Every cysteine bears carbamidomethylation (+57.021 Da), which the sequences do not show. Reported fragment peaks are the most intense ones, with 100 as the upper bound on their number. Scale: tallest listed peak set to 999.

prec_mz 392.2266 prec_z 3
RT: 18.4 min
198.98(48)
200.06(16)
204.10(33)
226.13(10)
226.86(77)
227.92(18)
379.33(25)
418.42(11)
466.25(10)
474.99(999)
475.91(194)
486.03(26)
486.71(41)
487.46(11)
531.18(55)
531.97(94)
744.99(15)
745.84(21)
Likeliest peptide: LINRIM[Oxidation]VDGK, probability 0.90
Intensity explained: 70%
Bonds covered: 4 of 9
Taxon: Trichococcus patagoniensis
Neutral mass: 1173.658 Da
Order not fixed by the main ion series: N3-M6, V7-D8, G9-K10
What each peak is:
* 204.10 = y_2
* 474.99 = y_8++
* 531.18 = y_9++
* 379.33 = b_6++
* 486.71 = b_8++
* 198.98 = a_2

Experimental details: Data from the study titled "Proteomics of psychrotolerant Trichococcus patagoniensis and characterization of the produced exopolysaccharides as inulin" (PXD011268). Origin (species): Trichococcus patagoniensis. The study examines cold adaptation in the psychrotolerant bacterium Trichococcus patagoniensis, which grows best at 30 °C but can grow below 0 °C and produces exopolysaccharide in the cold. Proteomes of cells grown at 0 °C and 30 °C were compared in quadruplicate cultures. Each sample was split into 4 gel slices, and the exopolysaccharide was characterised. Sample conditions: strain: DSM 18806T; material: cells; treatment: growth at 0 °C; extract: French press lysate, in-gel tryptic digest; fraction: gel slice d. Enzymatic digestion was performed using trypsin. MS/MS on LTQ Orbitrap, fragmentation by CID. Expect fragment mass errors of up to 0.5 m/z.